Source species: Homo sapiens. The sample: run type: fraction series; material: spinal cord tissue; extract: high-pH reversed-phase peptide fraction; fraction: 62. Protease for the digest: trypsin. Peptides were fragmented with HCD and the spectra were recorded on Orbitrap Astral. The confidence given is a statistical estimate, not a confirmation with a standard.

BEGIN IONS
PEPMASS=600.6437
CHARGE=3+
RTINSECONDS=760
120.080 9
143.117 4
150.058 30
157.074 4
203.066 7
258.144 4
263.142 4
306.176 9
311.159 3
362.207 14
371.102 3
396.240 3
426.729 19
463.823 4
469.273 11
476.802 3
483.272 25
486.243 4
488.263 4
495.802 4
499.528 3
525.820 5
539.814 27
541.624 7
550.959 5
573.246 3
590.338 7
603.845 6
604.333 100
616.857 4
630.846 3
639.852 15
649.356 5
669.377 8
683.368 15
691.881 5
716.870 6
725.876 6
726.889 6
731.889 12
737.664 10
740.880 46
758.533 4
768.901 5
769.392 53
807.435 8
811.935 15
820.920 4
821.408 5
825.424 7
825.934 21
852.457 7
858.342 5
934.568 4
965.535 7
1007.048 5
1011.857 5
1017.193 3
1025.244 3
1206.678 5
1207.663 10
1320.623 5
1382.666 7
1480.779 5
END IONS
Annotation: {"150.06": "y1 +M", "263.14": "y2 +I", "362.21": "b3++ +(+304.21)-RFD", "852.46": "b4 +E", "426.73": "b4++", "965.54": "b5 +I", "483.27": "b5++", "539.81": "b6++ +L", "1207.66": "b7 +E", "604.33": "b7++", "639.85": "b8++ +A", "683.37": "b9++ +S", "740.88": "b10++ +D", "769.39": "b11++ +G", "825.93": "b12++ +I", "630.85": "b8-H2O++", "203.07": "internal SD", "120.08": "imm. F"}
Candidate: (+304.21)-RFDEILEASDGIM - 99%
PTMs: a TMTpro tag on the N-terminus | Elemental formula: C72[13C]7H127N17[15N]2O26S | Precursor error: -0.2 ppm | Explained intensity: 61% | Cleavages seen: 10 of 12 | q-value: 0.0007 | Source protein: Pyruvate kinase PKM (PKM, P14618) | Taxon: Homo sapiens | Precursor neutral mass: 1798.909 Da | Order taken from the database: R1-D3